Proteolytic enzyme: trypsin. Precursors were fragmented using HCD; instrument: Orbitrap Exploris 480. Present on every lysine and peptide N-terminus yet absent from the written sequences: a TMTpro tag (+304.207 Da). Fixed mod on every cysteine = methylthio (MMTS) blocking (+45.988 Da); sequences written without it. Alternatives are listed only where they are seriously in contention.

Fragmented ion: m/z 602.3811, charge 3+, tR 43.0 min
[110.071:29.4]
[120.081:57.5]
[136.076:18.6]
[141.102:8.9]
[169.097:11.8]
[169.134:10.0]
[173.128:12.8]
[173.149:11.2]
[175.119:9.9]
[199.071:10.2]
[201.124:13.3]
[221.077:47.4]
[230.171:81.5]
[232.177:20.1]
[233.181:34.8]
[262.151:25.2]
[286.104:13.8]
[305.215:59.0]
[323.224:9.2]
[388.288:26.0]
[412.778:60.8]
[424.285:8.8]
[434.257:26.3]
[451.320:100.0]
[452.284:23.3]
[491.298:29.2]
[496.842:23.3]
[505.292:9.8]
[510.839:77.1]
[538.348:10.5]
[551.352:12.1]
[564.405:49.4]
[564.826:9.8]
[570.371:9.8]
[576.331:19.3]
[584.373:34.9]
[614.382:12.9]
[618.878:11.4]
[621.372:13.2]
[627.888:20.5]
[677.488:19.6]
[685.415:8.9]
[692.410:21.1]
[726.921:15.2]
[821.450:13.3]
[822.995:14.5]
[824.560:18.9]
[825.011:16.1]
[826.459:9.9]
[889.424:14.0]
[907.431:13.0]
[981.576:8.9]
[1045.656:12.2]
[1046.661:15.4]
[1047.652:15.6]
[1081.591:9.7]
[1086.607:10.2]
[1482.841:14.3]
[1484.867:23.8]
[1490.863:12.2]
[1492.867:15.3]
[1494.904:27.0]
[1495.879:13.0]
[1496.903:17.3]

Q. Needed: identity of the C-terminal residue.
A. Lysine (K)

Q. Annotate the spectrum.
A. [(120.081, "F immonium"), (305.215, "tag ion"), (412.778, "y4++"), (434.257, "b1"), (451.320, "y1"), (491.298, "b3++"), (564.405, "y2"), (564.826, "b4++"), (621.372, "b5++"), (677.488, "y3"), (824.560, "y4"), (981.576, "b3")]

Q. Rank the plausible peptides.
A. EKDFLLK (prob. 95%)

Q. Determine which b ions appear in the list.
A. b1, b3, b4 and b5.